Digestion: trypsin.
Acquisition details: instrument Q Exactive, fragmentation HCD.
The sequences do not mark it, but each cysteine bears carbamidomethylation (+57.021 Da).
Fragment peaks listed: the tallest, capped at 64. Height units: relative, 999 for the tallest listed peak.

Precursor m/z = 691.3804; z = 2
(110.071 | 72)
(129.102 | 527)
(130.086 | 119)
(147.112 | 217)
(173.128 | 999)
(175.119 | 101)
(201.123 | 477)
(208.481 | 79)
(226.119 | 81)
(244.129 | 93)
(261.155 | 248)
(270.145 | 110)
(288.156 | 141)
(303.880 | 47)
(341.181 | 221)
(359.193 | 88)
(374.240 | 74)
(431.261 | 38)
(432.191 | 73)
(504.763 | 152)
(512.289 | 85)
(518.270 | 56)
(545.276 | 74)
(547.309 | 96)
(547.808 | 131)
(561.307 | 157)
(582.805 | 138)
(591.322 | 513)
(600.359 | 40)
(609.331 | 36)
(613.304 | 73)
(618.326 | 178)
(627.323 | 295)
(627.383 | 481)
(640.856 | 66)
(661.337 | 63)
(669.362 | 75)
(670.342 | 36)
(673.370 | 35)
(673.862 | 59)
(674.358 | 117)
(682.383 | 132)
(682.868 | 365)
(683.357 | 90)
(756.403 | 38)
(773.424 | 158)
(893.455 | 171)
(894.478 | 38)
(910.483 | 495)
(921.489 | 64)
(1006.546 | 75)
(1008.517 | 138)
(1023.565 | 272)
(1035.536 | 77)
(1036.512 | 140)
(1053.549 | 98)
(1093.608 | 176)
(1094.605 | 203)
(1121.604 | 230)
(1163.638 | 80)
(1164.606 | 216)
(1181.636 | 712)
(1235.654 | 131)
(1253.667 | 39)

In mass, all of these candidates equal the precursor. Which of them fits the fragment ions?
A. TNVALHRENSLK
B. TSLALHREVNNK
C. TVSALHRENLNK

C, i.e. TVSALHRENLNK.

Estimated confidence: 0.99
Ion assignments: a2 = 173.128 | y10 = 1181.636 | y1-H2O = 129.102 | y10 2+ = 591.322 | y7 = 910.483 | b2 = 201.123 | p-NH3 2+ = 682.868 | y8 = 1023.565 | y2 = 261.155 | b10 = 1121.604 | b4-H2O = 341.181 | y1 = 147.112 | y10-NH3 = 1164.606 | y9 = 1094.605 | b11 2+ = 618.326 | a10 = 1093.608 | y7-NH3 = 893.455 | y6 = 773.424 | b10 2+ = 561.307 | b9 2+ = 504.763 | b3 = 288.156 | y10-NH3 2+ = 582.805 | b9 = 1008.517 | p-H2O 2+ = 682.383 | b11 = 1235.654 | y9 2+ = 547.808 | y1-NH3 = 130.086 | b3-H2O = 270.145 | y2-NH3 = 244.129 | b4 = 359.193 | y8 2+ = 512.289 | y10-H2O = 1163.638 | y8-NH3 = 1006.546 | y3 = 374.240 | immonium H = 110.071 | y11 2+ = 640.856 | y6-NH3 = 756.403 | b8 = 894.478 | b6 = 609.331